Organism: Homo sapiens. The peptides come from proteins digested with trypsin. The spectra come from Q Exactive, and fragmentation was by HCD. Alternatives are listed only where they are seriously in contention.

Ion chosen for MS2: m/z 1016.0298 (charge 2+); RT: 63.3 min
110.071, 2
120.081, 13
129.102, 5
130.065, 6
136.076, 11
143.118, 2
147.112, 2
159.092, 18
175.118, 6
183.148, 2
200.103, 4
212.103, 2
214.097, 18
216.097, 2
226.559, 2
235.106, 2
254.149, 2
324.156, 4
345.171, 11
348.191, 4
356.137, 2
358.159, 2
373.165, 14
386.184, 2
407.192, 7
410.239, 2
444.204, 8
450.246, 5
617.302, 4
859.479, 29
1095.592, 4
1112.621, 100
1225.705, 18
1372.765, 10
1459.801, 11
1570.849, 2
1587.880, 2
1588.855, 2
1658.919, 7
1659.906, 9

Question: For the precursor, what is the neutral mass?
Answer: From (m/z − 1.00728) × 2 we get 2030.045 Da.

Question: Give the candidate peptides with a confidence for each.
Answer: WWAQSFLPGVPNVVAGFR, probability 0.99

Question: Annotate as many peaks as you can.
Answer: 120.08 = immonium F, 159.09 = immonium W, 175.12 = y1, 200.10 = int AQ, 212.10 = int PN, 216.10 = int QS, 235.11 = int SF, 254.15 = int PGV, 345.17 = a2, 348.19 = int SFL, 373.17 = b2, 386.18 = int WAQ, 410.24 = int VPNV, 444.20 = b3, 450.25 = y4, 859.48 = y8, 1095.59 = y11-NH3, 1112.62 = y11, 1225.71 = y12, 1372.77 = y13, 1459.80 = y14, 1570.85 = y15-NH3, 1587.88 = y15, 1658.92 = y16

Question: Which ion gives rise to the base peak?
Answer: The peak at m/z 1112.621 comes from y11, that is, the last 11 residues (PGVPNVVAGFR), charge 1+.

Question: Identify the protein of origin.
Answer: Decapping and exoribonuclease protein (DXO, O77932), residues 277 to 294.

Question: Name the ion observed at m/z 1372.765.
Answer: m/z 1372.765 is due to y13, that is, the last 13 residues (FLPGVPNVVAGFR), charge 1+.